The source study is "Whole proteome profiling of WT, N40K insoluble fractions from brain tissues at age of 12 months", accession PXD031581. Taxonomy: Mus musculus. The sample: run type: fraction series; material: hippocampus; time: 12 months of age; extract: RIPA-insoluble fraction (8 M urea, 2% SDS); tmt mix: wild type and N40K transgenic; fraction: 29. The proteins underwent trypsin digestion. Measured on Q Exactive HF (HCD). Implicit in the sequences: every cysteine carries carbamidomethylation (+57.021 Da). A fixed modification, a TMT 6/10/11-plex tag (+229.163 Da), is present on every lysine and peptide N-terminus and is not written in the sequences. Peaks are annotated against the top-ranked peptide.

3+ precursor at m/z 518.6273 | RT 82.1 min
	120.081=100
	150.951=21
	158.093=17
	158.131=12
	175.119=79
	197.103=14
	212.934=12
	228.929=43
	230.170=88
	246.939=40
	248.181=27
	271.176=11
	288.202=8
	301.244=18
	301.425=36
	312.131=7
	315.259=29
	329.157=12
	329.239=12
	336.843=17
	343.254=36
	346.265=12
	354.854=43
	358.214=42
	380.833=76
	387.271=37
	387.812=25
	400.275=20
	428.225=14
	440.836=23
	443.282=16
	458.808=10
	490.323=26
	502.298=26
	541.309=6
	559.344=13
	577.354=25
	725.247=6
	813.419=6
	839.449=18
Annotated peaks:
| m/z | ion |
|---|---|
| 175.12 | y1 |
| 288.20 | y2 |
| 387.27 | y3 |
| 502.30 | y4 |
| 358.21 | y6(2+) |
| 343.25 | b1 |
| 490.32 | b2 |
| 577.35 | b3 |
| 839.45 | b5 |
| 158.09 | y1-NH3 |
| 271.18 | y2-NH3 |
| 813.42 | y7-NH3 |
| 559.34 | b3-H2O |
| 315.26 | a1 |
| 329.16 | internal DGR |
| 428.23 | internal GRDV |
| 120.08 | immonium F |
| 230.17 | intact tag |
Suggested sequence: IFSFDGRDVLR [almost certain]
Modified residues: only the fixed ones
Elemental formula: C68[13C]4H113N18[15N]O19
Monoisotopic mass: 1552.8565 Da
Explained intensity: 54%
Protein match: Collagen alpha-1(XVIII) chain (Col18a1, P39061)
Residues: 1690-1700
Protein's organism: Mus musculus